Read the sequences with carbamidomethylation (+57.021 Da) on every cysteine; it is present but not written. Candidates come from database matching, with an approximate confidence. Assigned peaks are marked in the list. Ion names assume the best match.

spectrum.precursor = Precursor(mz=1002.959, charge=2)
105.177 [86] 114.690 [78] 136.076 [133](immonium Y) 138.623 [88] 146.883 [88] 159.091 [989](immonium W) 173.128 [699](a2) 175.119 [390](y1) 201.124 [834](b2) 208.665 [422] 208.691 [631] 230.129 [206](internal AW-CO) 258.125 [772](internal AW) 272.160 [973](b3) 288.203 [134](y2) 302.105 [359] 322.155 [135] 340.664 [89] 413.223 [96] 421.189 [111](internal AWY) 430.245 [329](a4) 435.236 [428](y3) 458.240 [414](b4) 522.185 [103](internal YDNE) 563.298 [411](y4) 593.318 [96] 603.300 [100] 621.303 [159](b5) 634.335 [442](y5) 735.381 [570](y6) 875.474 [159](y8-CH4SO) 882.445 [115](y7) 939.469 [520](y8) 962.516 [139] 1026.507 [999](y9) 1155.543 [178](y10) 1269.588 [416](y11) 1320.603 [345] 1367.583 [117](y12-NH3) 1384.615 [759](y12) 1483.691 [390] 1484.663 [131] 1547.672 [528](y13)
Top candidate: TVAWYDNESGFTAQM(ox)IR
Conf.: 0.99
Molecular formula: C88H129N23O29S
Calculated mass: 2003.9047 Da
Matched intensity: 78%
Bonds covered: 15 of 16
Observed mass: 2003.903 Da
Stretches of unproven order: T1-V2

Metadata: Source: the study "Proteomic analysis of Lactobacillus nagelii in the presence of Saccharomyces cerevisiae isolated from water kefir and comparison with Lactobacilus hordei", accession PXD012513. Sample conditions: organism: Liquorilactobacillus hordei; strain: TMW 1.1822; material: whole culture cells; treatment: none (single culture); time: 10 hour; medium: water kefir medium. Digestion protease: trypsin. The fragmentation method was HCD, and the measurements were made on Q Exactive HF.